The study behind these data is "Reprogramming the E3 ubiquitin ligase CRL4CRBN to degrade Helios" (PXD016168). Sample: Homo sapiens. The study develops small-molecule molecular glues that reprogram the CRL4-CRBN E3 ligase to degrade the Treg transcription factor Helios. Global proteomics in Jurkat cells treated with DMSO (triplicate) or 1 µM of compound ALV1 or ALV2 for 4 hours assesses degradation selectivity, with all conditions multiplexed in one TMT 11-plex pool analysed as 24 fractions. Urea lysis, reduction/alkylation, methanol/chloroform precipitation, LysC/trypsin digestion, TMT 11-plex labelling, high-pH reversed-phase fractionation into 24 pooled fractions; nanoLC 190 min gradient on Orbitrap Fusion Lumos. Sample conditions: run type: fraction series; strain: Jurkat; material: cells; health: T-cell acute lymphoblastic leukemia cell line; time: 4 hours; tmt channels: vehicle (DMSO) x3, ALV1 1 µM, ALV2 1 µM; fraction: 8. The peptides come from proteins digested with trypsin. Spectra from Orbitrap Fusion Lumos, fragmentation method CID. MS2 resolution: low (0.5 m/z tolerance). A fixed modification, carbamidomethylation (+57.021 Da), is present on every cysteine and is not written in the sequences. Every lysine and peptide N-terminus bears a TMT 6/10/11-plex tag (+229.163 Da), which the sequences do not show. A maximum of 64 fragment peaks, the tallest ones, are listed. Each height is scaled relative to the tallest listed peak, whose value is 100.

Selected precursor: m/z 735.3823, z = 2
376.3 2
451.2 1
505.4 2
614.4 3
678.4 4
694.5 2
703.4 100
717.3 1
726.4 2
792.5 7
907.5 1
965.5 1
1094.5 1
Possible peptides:
#1 SM[Oxidation]VDASEEK (prob. 0.99)
Theoretical neutral mass: 1468.7485 Da
Intensity explained: 93%
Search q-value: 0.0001
From protein: Centromere protein H (CENPH, Q9H3R5)
Location: 59-67
Order not fixed by the main ion series: S1-D4, A5-E7
Fragment matches:
376.3 2 y(1)
451.2 1 unknown
505.4 2 y(2)
614.4 3 unknown
678.4 4 b(4)
694.5 2 unknown
703.4 100 y(4)-H2O
717.3 1 unknown
726.4 2 p-H2O 2+
792.5 7 y(5)
907.5 1 unknown
965.5 1 b(7)
1094.5 1 b(8)